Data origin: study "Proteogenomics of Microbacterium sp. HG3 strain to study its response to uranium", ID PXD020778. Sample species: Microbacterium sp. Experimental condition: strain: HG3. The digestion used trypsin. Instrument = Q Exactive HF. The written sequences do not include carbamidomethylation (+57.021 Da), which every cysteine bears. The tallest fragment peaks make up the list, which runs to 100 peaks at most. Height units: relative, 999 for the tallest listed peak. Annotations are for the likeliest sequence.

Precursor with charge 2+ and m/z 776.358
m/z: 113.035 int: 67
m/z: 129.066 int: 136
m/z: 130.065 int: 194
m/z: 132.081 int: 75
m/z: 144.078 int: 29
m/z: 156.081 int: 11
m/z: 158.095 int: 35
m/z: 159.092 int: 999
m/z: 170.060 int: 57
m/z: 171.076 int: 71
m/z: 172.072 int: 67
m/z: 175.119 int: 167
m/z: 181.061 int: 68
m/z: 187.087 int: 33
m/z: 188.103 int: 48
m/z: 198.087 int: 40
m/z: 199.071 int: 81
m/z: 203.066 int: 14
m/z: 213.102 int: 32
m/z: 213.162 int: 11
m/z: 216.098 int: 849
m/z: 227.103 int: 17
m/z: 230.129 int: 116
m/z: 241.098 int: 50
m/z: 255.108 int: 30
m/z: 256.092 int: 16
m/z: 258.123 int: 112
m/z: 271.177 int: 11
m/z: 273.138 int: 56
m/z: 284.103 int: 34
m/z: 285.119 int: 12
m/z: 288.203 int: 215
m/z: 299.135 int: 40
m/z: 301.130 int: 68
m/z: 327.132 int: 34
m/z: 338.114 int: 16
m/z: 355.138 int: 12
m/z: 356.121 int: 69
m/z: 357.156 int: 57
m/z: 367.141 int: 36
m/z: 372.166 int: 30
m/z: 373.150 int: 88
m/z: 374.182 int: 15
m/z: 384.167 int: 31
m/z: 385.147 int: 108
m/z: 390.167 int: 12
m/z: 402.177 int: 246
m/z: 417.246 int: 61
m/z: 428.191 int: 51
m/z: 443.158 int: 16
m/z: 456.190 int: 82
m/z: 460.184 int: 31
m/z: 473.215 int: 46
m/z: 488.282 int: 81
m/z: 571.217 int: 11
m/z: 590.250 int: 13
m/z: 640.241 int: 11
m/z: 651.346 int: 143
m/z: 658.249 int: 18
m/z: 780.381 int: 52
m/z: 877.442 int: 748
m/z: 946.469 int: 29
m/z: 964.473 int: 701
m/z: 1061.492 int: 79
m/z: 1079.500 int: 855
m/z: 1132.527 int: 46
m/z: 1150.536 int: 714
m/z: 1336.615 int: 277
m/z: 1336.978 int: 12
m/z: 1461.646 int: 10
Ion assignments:
y1	175.119
y2	288.203
y3	417.246
y4	488.282
y5	651.346
y6	780.381
y7	877.442
y8	964.473
y9	1079.500
y10	1150.536
y11	1336.615
b2	216.098
b3	402.177
b4	473.215
y2-NH3	271.177
y8-H2O	946.469
y9-H2O	1061.492
y10-H2O	1132.527
b2-H2O	198.087
b2-NH3	199.071
b3-H2O	384.167
b3-NH3	385.147
b4-NH3	456.190
b5-NH3	571.217
b6-NH3	658.249
a2	188.103
a3	374.182
internal-DS	203.066
internal-PE	227.103
internal-WA-CO	230.129
internal-WA	258.123
internal-NW	301.130
internal-NWA	372.166
internal-WAD	373.150
internal-PEY	390.167
internal-WADS	460.184
imm. W	159.092
Peptide candidates:
1. TNWADSPEYAELR | 99%
Chemical formula: C68H98N18O24
Monoisotopic mass: 1550.7001 Da
Order taken from the database: T1-N2